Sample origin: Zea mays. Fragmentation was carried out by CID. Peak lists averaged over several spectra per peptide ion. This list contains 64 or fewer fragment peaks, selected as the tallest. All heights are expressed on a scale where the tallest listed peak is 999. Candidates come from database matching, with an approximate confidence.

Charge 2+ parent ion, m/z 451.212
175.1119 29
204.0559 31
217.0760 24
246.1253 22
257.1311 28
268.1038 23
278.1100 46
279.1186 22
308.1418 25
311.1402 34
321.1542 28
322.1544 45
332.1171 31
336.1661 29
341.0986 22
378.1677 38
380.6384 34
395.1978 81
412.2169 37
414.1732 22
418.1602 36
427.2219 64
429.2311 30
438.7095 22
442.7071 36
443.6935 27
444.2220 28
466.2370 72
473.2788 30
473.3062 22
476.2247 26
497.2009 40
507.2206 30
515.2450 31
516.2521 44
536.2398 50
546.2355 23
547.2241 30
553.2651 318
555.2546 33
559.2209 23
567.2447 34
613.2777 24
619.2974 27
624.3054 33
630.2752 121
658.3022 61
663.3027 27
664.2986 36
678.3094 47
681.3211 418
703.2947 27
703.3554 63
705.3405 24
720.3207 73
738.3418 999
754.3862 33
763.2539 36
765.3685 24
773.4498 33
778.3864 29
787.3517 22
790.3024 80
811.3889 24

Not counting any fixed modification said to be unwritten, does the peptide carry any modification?
No, nothing to report.

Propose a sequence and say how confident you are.
YGGASAGYR [almost certain]

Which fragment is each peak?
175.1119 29 [?]
204.0559 31 [?]
217.0760 24 [?]
246.1253 22 [?]
257.1311 28 [?]
268.1038 23 [?]
278.1100 46 [b3]
279.1186 22 [?]
308.1418 25 [?]
311.1402 34 [?]
321.1542 28 [y2-NH3]
322.1544 45 [?]
332.1171 31 [?]
336.1661 29 [?]
341.0986 22 [?]
378.1677 38 [y3-NH3]
380.6384 34 [?]
395.1978 81 [y3]
412.2169 37 [?]
414.1732 22 [?]
418.1602 36 [?]
427.2219 64 [?]
429.2311 30 [?]
438.7095 22 [?]
442.7071 36 [?]
443.6935 27 [?]
444.2220 28 [?]
466.2370 72 [y4]
473.2788 30 [?]
473.3062 22 [?]
476.2247 26 [?]
497.2009 40 [?]
507.2206 30 [?]
515.2450 31 [?]
516.2521 44 [?]
536.2398 50 [y5-NH3]
546.2355 23 [?]
547.2241 30 [?]
553.2651 318 [y5]
555.2546 33 [?]
559.2209 23 [?]
567.2447 34 [?]
613.2777 24 [?]
619.2974 27 [?]
624.3054 33 [y6]
630.2752 121 [?]
658.3022 61 [?]
663.3027 27 [?]
664.2986 36 [y7-NH3]
678.3094 47 [?]
681.3211 418 [y7]
703.2947 27 [?]
703.3554 63 [?]
705.3405 24 [?]
720.3207 73 [?]
738.3418 999 [y8]
754.3862 33 [?]
763.2539 36 [?]
765.3685 24 [?]
773.4498 33 [?]
778.3864 29 [?]
787.3517 22 [?]
790.3024 80 [?]
811.3889 24 [?]

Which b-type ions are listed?
b3.

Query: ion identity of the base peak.
The signal at m/z 738.3418 is annotated y8: the last 8 residues (GGASAGYR), charge 1+.